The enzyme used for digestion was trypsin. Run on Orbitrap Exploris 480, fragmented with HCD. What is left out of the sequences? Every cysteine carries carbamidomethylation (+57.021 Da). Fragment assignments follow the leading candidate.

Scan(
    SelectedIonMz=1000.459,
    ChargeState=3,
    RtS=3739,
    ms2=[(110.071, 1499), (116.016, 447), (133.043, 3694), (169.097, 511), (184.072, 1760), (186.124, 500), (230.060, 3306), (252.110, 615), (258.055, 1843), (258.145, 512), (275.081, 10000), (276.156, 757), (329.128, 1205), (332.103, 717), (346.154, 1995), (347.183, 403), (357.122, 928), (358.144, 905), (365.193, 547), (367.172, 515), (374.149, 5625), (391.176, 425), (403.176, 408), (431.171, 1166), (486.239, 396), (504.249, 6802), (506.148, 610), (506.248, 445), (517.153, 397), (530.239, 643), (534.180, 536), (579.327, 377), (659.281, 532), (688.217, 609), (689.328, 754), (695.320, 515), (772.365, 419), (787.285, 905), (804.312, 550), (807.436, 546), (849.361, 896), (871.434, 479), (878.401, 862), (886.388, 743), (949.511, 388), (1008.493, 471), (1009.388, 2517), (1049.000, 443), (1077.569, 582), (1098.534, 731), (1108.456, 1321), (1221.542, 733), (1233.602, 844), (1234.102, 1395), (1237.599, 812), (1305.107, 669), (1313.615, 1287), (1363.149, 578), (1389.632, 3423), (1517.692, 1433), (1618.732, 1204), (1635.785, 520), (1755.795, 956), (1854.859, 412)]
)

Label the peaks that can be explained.
110.071 imm(H), 133.043 a1, 169.097 int(AP), 258.055 b2-NH3, 258.145 y2-H2O, 275.081 b2, 276.156 y2, 332.103 int(CGN), 346.154 a3, 357.122 b3-NH3, 358.144 int(PME), 367.172 int(HTGA), 374.149 b3, 431.171 int(NVCG), 486.239 y4-H2O, 504.249 y4, 506.148 int(CCGQ), 517.153 b4-NH3, 534.180 b4, 688.217 b6-NH3, 689.328 y6, 695.320 y12++, 787.285 b7-NH3, 804.312 b7, 849.361 y7, 878.401 y16++, 1009.388 y8, 1049.000 y19++, 1098.534 y20++, 1108.456 y9, 1221.542 y10, 1233.602 y23++, 1234.102 y23++ iso1, 1305.107 y24-NH3++, 1313.615 y24++, 1363.149 y25++, 1389.632 y12, 1517.692 y14, 1618.732 y15, 1755.795 y16, 1854.859 y17

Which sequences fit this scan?
* CNVCGNVVEIVHTGAPALVCCGQPMEK (secure, 99%)

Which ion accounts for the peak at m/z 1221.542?
That peak, m/z 1221.542, is y10: the last 10 residues (LVCCGQPMEK), charge 1+.

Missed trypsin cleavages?
No missed sites.